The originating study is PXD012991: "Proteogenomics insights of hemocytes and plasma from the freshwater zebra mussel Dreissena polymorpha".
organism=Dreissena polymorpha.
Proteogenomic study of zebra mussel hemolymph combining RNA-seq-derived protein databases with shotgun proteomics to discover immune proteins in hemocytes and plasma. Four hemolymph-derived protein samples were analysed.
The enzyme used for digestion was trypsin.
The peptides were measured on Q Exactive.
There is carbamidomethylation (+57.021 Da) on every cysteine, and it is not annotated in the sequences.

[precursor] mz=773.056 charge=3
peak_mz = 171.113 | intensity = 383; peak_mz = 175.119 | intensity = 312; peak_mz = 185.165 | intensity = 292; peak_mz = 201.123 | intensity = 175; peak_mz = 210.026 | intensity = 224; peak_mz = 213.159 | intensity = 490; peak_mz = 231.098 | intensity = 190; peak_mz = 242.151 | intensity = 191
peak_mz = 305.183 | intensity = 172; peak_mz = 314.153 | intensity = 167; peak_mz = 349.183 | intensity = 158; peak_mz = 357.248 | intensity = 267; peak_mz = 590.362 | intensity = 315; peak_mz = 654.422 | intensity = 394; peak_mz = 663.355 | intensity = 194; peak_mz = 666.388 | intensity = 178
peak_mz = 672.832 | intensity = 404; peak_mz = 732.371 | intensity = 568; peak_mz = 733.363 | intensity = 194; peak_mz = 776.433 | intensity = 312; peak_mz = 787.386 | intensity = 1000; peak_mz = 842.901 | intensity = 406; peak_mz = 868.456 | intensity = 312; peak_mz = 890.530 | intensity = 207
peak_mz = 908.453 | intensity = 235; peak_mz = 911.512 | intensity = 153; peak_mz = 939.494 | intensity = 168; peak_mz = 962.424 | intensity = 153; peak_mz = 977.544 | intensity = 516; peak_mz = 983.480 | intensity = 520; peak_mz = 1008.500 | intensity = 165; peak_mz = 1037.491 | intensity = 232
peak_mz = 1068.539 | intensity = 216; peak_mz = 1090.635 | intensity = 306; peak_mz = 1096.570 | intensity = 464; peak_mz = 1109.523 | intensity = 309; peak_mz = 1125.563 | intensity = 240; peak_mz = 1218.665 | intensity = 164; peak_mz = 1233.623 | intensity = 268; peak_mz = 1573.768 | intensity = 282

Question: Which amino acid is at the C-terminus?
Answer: That is arginine (R).

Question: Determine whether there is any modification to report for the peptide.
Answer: The answer is no.

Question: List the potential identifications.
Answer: VAMSLLEPDQHIDYDKISSR [99%]

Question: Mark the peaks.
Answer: 175.12 y1 +R, 349.18 y3 +SS, 590.36 y5 +KI, 868.46 y7 +YD, 983.48 y8 +D, 1096.57 y9 +I, 1233.62 y10 +H, 1573.77 y13 +PDQ, 787.39 y13²⁺, 908.45 y15²⁺ +LE, 1008.50 y17²⁺ +SL, 171.11 b2 +VA, 672.83 y11-NH3²⁺, 842.90 y14-H2O²⁺, 201.12 int SL
Further peaks fit a co-eluting peptide: YRTELLYEGPMDDPCAVGTK/3 at m/z 772.36, with 305.18 y3, 732.37 y7, 776.43 b6, 939.49 b7, 962.42 y9, 1068.54 b8, 1125.56 b9